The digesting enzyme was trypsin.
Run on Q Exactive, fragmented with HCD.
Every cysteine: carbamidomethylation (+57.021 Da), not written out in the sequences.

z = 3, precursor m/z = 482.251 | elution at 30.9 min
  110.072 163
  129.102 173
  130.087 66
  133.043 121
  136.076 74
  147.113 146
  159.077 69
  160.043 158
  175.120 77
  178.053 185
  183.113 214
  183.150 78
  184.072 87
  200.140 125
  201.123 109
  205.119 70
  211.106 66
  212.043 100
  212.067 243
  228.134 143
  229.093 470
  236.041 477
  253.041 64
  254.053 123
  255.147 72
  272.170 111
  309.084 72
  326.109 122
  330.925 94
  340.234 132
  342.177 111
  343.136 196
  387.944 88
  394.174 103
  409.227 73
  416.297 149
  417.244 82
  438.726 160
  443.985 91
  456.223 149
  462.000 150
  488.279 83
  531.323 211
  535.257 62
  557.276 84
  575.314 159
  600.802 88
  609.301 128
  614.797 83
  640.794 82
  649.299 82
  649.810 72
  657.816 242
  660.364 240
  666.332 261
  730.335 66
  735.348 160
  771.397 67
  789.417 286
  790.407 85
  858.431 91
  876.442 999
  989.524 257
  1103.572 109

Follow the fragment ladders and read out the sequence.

The neutral mass calculated from the precursor m/z 482.251 and charge 3+ is 1443.731 Da.

y ions read from the C-terminal end; the starting point is water plus a proton (19.018):
y1 147.113: +128.095 = K
y3 416.297: +269.184 = possibly L/I + R
y4 531.323: +115.026 = D
y5 660.364: +129.041 = E
y6 789.417: +129.053 = E
y7 876.442: +87.025 = S
y8 989.524: +113.082 = L/I
y9 1103.572: +114.048 = N
From the last y ion to the intact peptide (MH+): 341.17 = unidentified residues

Stepping through the b ions from the N-terminus, beginning from a proton (1.007):
b2 228.134: +227.127 = possibly A + R, or L/I + N, or Q + V
b3 342.177: +114.043 = N
b4 456.223: +114.046 = N

Result: [227.127 Da]NNLSEED[269.184 Da]K, incomplete where a mass is shown. I and L are not distinguished.

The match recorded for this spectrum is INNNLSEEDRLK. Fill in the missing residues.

- IN: calculated 227.127, observed 227.127
- RL: calculated 269.185, observed 269.184
Its calculated mass is 1443.732 Da, and the precursor gives 1443.731.

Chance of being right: 0.99
Matched peaks: 129.102 -> y1-H2O, 130.087 -> y1-NH3, 147.113 -> y1, 183.113 -> internal-LS-H2O, 200.140 -> a2, 201.123 -> internal-LS, 211.106 -> b2-NH3, 228.134 -> b2, 229.093 -> internal-NN, 342.177 -> b3, 343.136 -> internal-NNN, 416.297 -> y3, 438.726 -> y7 2+, 456.223 -> b4, 531.323 -> y4, 600.802 -> y10-NH3 2+, 609.301 -> y10 2+, 649.810 -> b11 2+, 657.816 -> y11-NH3 2+, 660.364 -> y5, 666.332 -> y11 2+, 771.397 -> y6-H2O, 789.417 -> y6, 858.431 -> y7-H2O, 876.442 -> y7, 989.524 -> y8, 1103.572 -> y9